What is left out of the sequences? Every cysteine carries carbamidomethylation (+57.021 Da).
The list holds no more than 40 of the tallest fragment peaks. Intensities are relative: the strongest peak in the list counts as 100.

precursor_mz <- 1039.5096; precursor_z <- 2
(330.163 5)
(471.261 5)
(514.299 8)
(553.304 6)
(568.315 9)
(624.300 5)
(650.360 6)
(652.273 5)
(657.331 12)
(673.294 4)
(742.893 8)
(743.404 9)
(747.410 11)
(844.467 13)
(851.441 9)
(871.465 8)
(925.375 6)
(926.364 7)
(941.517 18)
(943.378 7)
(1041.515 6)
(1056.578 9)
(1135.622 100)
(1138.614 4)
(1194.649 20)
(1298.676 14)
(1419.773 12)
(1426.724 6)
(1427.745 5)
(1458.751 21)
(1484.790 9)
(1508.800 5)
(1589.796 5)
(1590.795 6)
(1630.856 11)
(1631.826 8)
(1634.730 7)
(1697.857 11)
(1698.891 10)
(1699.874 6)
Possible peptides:
* MGQTAYQYPPPPPPPPPSR (confidence 99%)
PTMs: none
Formula: C96H140N24O26S
Calculated mass: 2077.0091 Da
Intensity explained: 50%
Backbone bonds with an ion: 9 of 18
Precursor neutral mass: 2077.005 Da
Order not shown by the fragments: M1-A5, P15-R19
Ion assignments:
- y9++, 471.261
- y5, 553.304
- y11++, 568.315
- y6, 650.360
- b6, 652.273
- y7, 747.410
- y8, 844.467
- b8-H2O, 925.375
- b8-NH3, 926.364
- y9, 941.517
- y11, 1135.622
- y12, 1298.676
- y13, 1426.724
- y14, 1589.796
- y14 iso1, 1590.795

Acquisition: Sampled organism(s): Homo sapiens. Sample conditions: strain: K562; treatment: none (nuclear proteome); extract: nuclear extract, FASP digest; method: label-free, SAX fractionation; fraction: SAX pH 11. These are HCD spectra.